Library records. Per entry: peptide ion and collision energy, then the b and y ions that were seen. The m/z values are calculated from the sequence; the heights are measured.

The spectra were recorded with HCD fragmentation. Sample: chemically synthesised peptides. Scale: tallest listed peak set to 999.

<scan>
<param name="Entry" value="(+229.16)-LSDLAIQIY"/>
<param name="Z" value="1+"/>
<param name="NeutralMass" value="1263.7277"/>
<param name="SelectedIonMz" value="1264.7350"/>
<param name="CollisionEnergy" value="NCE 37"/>
<mz>182.081 343.254 430.286 545.313 658.397 729.434 842.518 970.577</mz>
<intensity>10 130 70 999 470 579 130 70</intensity>
<ann>"y1" "b1" "b2" "b3" "b4" "b5" "b6" "b7"</ann>
</scan>

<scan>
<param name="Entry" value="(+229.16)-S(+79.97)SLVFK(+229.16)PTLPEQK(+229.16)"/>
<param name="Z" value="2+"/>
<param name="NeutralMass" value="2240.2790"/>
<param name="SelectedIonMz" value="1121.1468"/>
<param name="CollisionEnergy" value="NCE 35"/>
<mz>376.276 397.169 504.334 597.285 696.353 699.940 730.430 773.474 823.008 843.514 879.550 923.066 933.513 944.561 1041.614 1200.679 1398.872 1545.940 1645.009</mz>
<intensity>240 60 230 40 80 90 859 170 120 110 30 120 100 30 999 70 110 100 40</intensity>
<ann>"y1" "b1" "y2" "b3" "b4" "y8++" "y4" "y9++" "y10++" "y5" "y11++" "y12++" "b12++" "y6" "y7" "b6" "y8" "y9" "y10"</ann>
</scan>

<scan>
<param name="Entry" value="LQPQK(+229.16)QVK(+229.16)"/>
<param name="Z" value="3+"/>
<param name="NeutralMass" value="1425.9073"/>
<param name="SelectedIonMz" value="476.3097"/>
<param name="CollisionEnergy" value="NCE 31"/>
<mz>242.150 376.276 475.344 480.834 544.863 593.390 603.403</mz>
<intensity>120 110 50 130 50 999 50</intensity>
<ann>"b2" "y1" "y2" "y4++" "y5++" "y6++" "y3"</ann>
</scan>

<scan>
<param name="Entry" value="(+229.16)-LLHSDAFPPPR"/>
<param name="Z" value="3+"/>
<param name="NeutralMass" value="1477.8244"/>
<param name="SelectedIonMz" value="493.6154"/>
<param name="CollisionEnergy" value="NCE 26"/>
<mz>175.119 233.642 272.172 297.202 307.176 340.718 343.254 369.224 398.232 433.750 456.338 466.277 507.285 512.254 555.811 593.397 613.346 680.429 684.383 795.456 799.410 866.493 886.442 1013.562</mz>
<intensity>20 270 20 180 20 120 20 140 619 919 160 999 250 10 20 90 170 10 140 20 100 60 100 80</intensity>
<ann>"y1" "y4++" "y2" "b3++" "y5++" "b4++" "b1" "y3" "b5++" "b6++" "b2" "y4" "b7++" "y9++" "b8++" "b3" "y5" "b4" "y6" "b5" "y7" "b6" "y8" "b7"</ann>
</scan>

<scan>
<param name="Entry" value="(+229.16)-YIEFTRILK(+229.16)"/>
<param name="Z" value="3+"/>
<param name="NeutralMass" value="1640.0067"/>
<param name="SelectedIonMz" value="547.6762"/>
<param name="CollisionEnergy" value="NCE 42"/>
<mz>376.276 379.776 393.234 430.300 489.360 503.834 506.318 520.292 568.355 576.834 602.444 624.898 633.376 635.360 782.429 883.476</mz>
<intensity>925 44 500 59 955 279 470 279 88 73 500 147 59 999 309 132</intensity>
<ann>"y1" "y4++" "b1" "y5++" "y2" "y6++" "b2" "b6++" "y7++" "b7++" "y3" "y8++" "b8++" "b3" "b4" "b5"</ann>
</scan>

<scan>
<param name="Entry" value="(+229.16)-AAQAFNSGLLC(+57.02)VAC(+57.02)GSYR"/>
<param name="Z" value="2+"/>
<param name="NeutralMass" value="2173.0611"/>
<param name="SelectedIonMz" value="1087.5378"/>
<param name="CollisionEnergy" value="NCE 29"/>
<mz>175.119 301.207 338.182 372.244 425.214 482.236 500.303 571.340 642.266 713.304 718.409 812.372 832.451 919.484 972.403 976.505 1085.487 1089.589 1198.571 1202.673 1255.592 1342.624 1362.704 1456.667 1461.772 1532.809 1603.736 1674.773 1692.840 1802.831 1836.893 1873.868 1999.957</mz>
<intensity>270 689 100 659 30 170 999 899 250 480 649 200 440 320 470 270 410 470 170 460 450 519 250 679 260 180 679 589 70 300 60 410 110</intensity>
<ann>"y1" "b1" "y2" "b2" "y3" "y4" "b3" "b4" "y5" "y6" "b5" "y7" "b6" "b7" "y8" "b8" "y9" "b9" "y10" "b10" "y11" "y12" "b11" "y13" "b12" "b13" "y14" "y15" "b14" "y16" "b16" "y17" "b17"</ann>
</scan>

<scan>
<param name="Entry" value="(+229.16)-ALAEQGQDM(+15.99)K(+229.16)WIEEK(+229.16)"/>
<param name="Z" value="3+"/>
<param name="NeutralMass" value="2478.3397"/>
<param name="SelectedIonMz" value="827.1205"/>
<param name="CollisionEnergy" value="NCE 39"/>
<mz>301.207 376.276 414.291 485.328 505.318 614.371 634.361 645.895 719.412 742.430 747.445 773.919 799.451 866.958 927.510 933.524 1042.537 1052.543 1290.782</mz>
<intensity>999 529 629 400 320 380 320 100 40 230 210 20 90 10 70 170 220 10 10</intensity>
<ann>"b1" "y1" "b2" "b3" "y2" "b4" "y3" "y6++" "y7++" "b5" "y4" "b10++" "b6" "b11++" "b7" "y5" "b8" "b14++" "y6"</ann>
</scan>

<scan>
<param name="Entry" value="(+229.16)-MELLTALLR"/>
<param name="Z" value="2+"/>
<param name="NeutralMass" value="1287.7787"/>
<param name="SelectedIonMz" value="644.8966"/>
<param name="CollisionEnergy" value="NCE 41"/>
<mz>175.119 288.203 361.211 401.287 472.324 490.253 573.372 603.337 686.456 716.421 799.540 817.469 888.506 928.583 1001.590</mz>
<intensity>999 110 250 60 90 539 100 669 130 500 170 490 500 240 160</intensity>
<ann>"y1" "y2" "b1" "y3" "y4" "b2" "y5" "b3" "y6" "b4" "y7" "b5" "b6" "y8" "b7"</ann>
</scan>

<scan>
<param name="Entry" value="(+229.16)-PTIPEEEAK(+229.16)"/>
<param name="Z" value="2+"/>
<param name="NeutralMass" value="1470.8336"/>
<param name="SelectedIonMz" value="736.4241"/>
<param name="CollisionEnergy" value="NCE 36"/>
<mz>376.276 447.313 466.250 541.355 576.355 705.398 767.450 834.441 896.493 931.493 1025.535 1096.572</mz>
<intensity>779 789 440 470 400 529 80 140 70 999 40 50</intensity>
<ann>"y1" "y2" "y6++" "b3" "y3" "y4" "b5" "y5" "b6" "y6" "b7" "b8"</ann>
</scan>